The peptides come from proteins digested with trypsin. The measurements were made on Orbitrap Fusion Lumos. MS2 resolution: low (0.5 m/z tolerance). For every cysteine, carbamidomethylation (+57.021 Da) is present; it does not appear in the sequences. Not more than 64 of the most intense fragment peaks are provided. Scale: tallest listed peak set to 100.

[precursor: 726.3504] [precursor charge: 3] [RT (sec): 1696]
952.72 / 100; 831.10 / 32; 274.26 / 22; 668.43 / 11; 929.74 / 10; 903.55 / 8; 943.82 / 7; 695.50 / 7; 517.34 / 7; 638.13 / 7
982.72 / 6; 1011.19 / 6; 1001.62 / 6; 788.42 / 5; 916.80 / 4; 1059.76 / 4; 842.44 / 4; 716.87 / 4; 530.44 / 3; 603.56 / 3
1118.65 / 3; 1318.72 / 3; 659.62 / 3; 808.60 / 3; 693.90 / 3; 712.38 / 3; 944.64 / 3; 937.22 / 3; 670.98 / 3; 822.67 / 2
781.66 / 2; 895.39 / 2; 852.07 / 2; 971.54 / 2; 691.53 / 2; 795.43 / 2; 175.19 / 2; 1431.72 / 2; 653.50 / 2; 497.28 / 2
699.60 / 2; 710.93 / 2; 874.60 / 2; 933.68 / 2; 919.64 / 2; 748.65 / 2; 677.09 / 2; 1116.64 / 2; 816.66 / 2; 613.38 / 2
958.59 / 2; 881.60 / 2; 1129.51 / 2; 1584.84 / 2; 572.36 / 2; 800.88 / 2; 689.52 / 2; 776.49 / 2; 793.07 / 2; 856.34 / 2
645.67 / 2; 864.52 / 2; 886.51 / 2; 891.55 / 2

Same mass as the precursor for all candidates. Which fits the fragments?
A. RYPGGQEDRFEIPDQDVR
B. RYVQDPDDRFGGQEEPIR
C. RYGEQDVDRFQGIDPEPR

(A)

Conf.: very high
Annotation:
175.19 → y1
274.26 → y2
517.34 → y4
842.44 → y7
971.54 → y8
1118.65 → y9
638.13 → y10^2
695.50 → y11^2
929.74 → y16^2
1011.19 → y17^2
788.42 → b7
903.55 → b8
1059.76 → b9
530.44 → b9^2
831.10 → b14^2
952.72 → b16^2
712.38 → y6-NH3
1318.72 → b11-NH3
668.43 → b11^2 or b17^3